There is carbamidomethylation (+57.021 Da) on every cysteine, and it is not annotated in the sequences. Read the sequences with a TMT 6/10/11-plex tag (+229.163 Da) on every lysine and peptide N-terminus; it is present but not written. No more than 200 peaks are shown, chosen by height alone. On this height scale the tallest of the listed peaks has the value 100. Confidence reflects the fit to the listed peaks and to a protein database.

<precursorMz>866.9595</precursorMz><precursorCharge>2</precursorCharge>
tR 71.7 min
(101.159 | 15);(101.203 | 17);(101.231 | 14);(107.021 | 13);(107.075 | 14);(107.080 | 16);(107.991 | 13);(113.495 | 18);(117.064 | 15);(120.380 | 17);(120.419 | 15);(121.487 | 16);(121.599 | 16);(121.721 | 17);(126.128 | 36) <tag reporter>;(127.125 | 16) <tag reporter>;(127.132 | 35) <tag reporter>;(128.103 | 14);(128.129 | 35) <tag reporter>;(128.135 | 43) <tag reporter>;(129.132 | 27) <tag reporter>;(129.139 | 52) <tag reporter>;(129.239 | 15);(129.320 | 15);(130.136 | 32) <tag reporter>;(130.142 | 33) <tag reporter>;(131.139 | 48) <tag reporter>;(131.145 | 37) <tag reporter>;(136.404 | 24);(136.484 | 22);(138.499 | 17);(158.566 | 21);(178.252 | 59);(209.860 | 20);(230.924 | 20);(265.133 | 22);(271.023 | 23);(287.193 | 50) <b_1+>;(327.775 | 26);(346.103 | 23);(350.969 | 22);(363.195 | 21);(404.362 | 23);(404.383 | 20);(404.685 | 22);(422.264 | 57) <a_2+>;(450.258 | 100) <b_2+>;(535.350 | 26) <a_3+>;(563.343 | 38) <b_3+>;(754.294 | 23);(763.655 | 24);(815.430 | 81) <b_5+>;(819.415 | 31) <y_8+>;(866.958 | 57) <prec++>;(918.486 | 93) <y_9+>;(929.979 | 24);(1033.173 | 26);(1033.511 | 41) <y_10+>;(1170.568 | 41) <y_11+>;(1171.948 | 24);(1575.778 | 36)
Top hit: GYIHDVGGPTANFR (90%)
Monoisotopic mass: 1731.8896 Da
Share of listed intensity explained: 56%
Bond coverage: 6 of 13
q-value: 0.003
Organism: Desulfitobacterium hafniense
Observed mass: 1731.904 Da

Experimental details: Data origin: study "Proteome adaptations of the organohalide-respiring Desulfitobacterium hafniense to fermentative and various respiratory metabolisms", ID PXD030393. The biological source of the sample is Desulfitobacterium hafniense DCB-2. Experimental condition: strain: DCB-2; material: cells; extract: OFF-Gel peptide fraction; fraction: 09. Proteolysis: trypsin. Instrument = Orbitrap Fusion Lumos; fragmentation = HCD.